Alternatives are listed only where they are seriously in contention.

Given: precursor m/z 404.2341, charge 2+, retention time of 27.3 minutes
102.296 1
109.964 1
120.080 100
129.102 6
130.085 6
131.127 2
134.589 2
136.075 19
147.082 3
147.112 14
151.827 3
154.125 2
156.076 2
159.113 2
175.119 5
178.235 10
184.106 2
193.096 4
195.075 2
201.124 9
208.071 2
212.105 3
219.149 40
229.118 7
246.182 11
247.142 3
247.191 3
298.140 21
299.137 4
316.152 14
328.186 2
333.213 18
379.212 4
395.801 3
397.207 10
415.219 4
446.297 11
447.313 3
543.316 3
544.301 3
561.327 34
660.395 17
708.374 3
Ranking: {"FVDLSVK": "near certain, 99%"}
Chemical formula: C38H62N8O11
Precursor neutral mass: 806.454 Da
Peak labels: y1 +K (147.112); y2 +V (246.182); y3 +S (333.213); y4 +L (446.297); y5 +D (561.327); y6 +V (660.395); b2 +FV (247.142); y1-H2O (129.102); y1-NH3 (130.085); y5-H2O (543.316); y5-NH3 (544.301); a2 (219.149); internal LS (201.124); internal DL (229.118); internal DLS-H2O (298.140); internal DLS (316.152); internal VDL (328.186); internal VDLS (415.219); immonium F (120.080)

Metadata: The sample under study is from Pyropia haitanensis. Conditions of this sample: material: thalli; treatment: desiccation to 5% relative water content. The enzyme used for digestion was trypsin. MS/MS on Orbitrap Fusion Lumos, fragmentation by HCD.